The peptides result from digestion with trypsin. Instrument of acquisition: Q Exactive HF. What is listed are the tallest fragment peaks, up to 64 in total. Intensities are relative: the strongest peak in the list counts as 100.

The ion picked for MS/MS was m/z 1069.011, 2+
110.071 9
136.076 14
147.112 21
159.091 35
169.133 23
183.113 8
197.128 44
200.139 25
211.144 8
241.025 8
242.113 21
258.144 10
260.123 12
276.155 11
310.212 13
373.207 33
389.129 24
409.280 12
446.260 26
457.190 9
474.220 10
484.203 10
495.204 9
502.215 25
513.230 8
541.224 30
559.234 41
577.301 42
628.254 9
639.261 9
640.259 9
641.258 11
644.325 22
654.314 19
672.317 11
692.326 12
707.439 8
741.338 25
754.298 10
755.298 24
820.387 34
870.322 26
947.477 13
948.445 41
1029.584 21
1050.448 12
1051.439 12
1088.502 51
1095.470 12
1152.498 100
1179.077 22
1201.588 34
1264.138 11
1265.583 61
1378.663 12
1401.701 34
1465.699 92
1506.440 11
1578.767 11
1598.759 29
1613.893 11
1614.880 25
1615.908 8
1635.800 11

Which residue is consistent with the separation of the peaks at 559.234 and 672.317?
The match is leucine or isoleucine (L/I): gap 113.083, residue mass 113.084.

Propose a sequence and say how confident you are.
{"DSEGLGISIIGM(+15.99)GAGADMGLEK": "99%"}

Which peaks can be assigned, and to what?
y1 147.112, y2-H2O 258.144, y2 276.155, b4 389.129, y4 446.260, a5 474.220, b5-H2O 484.203, b5 502.215, b6-H2O 541.224, b6 559.234, y5 577.301, a7 644.325, b7-H2O 654.314, b7 672.317, y6 692.326, b8-H2O 741.338, y8 820.387, y10 948.445, y12-CH4SO 1088.502, y11 1095.470, y12 1152.498, y13-CH4SO 1201.588, y13 1265.583, y14 1378.663, y15-CH4SO 1401.701, y15 1465.699, y17 1635.800

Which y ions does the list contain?
y1, y2, y4, y5, y6, y8, y10, y11, y12, y13, y14, y15 and y17.

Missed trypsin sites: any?
No, none.